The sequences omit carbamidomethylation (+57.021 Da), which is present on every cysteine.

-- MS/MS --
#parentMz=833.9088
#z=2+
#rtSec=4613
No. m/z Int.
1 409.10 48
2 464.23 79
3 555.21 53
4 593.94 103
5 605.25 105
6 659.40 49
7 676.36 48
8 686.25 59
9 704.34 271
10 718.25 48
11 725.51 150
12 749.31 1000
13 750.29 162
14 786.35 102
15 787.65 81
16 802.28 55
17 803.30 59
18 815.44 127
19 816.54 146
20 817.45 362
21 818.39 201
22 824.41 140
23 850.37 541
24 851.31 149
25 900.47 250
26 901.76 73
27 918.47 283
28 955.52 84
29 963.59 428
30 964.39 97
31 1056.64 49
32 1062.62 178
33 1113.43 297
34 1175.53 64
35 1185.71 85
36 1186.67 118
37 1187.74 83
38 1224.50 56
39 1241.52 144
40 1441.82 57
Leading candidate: AYGAELVLTPGSEGM[+15.9949]R
Chance of being right: 85%
Not ruled out: none of these 15%
PTMs: oxidation on M15; Chemical formula: C71H115N19O25S; Precursor mass error: -0.1 ppm; Share of listed intensity explained: 64%; Bonds covered: 5 of 15; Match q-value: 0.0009; Neutral mass: 1665.803 Da; Order not fixed by the main ion series: A1-E5, P10-R16
Annotation: 464.23 a5 | 605.25 b6 | 676.36 a7 | 686.25 b7-H2O | 704.34 b7 | 749.31 y7 | 750.29 y7 isotope | 817.45 b8 | 818.39 b8 isotope | 850.37 y8 | 851.31 y8 isotope | 900.47 b9-H2O | 918.47 b9 | 963.59 y9 | 1062.62 y10 | 1175.53 y11

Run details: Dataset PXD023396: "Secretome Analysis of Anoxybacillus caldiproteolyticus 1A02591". organism=Thermaerobacillus caldiproteolyticus. Recorded for this sample: strain: 1A02591; material: culture supernatant (secretome); medium: casein medium (0.3% casein, 0.2% yeast extract, artificial seawater, pH 7.5); time: 12 h growth at 55°C; extract: TCA/acetone precipitated proteins, trypsin digest; genome: JAEILW000000000. Proteolytic enzyme: trypsin. Setup: LTQ Orbitrap Elite, CID. Fragments were measured at unit resolution, so match them within 0.5 m/z.